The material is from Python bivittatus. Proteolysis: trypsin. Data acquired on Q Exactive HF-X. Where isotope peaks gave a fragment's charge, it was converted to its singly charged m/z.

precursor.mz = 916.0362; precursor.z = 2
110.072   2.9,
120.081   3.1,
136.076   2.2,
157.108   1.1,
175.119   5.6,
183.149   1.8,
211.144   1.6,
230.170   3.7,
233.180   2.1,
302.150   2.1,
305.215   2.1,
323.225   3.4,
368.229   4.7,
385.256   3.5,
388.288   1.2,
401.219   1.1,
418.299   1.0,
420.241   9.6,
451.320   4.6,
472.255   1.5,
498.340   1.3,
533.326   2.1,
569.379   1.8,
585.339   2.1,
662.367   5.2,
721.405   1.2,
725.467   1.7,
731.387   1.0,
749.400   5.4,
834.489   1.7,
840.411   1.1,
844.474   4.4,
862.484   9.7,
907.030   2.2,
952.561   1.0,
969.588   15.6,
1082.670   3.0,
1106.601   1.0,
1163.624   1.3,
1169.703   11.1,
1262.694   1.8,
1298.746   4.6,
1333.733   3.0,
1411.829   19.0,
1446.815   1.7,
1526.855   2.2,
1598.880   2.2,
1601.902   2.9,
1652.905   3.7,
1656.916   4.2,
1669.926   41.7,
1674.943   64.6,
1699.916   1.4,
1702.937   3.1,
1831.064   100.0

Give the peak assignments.
y1 +R (175.119); y3 +PI (385.256); y4 +L (498.340); y5 +A (569.379); y7 +GV (725.467); y9 +PF (969.588); y10 +L (1082.670); y11 +S (1169.703); y12 +E (1298.746); y13 +L (1411.829); b1 +[+304.2071]-D (420.241); b2 +L (533.326); b3 +E (662.367); b4 +S (749.400); b5 +L (862.484); b7 +PF (1106.601); b8 +G (1163.624); b9 +V (1262.694); b10 +A (1333.733); b11 +L (1446.815); y1-H2O (157.108); y3-NH3 (368.229); y9-NH3 (952.561); b4-H2O (731.387); b5-H2O (844.474); a4 (721.405); a5 (834.489); parent-H2O++ (907.030); parent (1831.064); int PFG (302.150); int PFGV (401.219); int PFGVA (472.255); int PFGVAL (585.339); immonium F (120.081); intact tag (305.215)

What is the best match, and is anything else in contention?
[+304.2071]-DLESLPFGVALPIR (99%)

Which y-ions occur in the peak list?
y1, y3, y4, y5, y7, y9, y10, y11, y12 and y13.

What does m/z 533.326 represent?
m/z 533.326 corresponds to b2, i.e. the first 2 residues (DL), charge 1+.